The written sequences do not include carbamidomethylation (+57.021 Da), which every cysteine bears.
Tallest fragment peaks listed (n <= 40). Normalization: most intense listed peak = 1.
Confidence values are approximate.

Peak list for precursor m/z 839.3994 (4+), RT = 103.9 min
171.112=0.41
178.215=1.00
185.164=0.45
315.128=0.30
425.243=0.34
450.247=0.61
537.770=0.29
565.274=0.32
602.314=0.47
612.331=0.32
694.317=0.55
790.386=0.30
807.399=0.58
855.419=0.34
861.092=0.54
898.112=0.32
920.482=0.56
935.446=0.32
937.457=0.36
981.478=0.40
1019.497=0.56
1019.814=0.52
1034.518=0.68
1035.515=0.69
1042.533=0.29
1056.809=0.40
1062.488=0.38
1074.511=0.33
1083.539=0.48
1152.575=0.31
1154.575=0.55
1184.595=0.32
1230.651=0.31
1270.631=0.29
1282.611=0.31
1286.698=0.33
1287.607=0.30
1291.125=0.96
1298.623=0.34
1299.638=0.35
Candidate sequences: {"VAQDMTQPLSHYYINASHNTYLIEDQFR": "90%"}
Precursor mass error: -2.7 ppm
Bond coverage: 11 of 27
Source protein: Inactive phospholipase C-like protein 1 (PLCL1, Q15111)
Protein positions: 396-423
Taxon: Homo sapiens
Order not fixed by the main ion series: V1-A2, Q3-M5, T6-Q7, P8-H18, Q26-R28
Ions assigned:
y3	450.247
y4	565.274
y5	694.317
y6	807.399
y7	920.482
y8	1083.539
y9	1184.595
y10	1298.623
y21++	1291.125
y21+++	861.092
y23+++	937.457
b2	171.112
y21-NH3++	1282.611
int AQD	315.128

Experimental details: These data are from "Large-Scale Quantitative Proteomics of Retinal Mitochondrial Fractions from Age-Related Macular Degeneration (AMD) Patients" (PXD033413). The sample material stems from Homo sapiens. The sample: material: retinal pigment epithelium, organelle-enriched fraction; clinical group: early AMD (Minnesota Grading System stage 2). Proteolysis: trypsin. The experiment used Orbitrap Fusion Lumos as its mass spectrometer.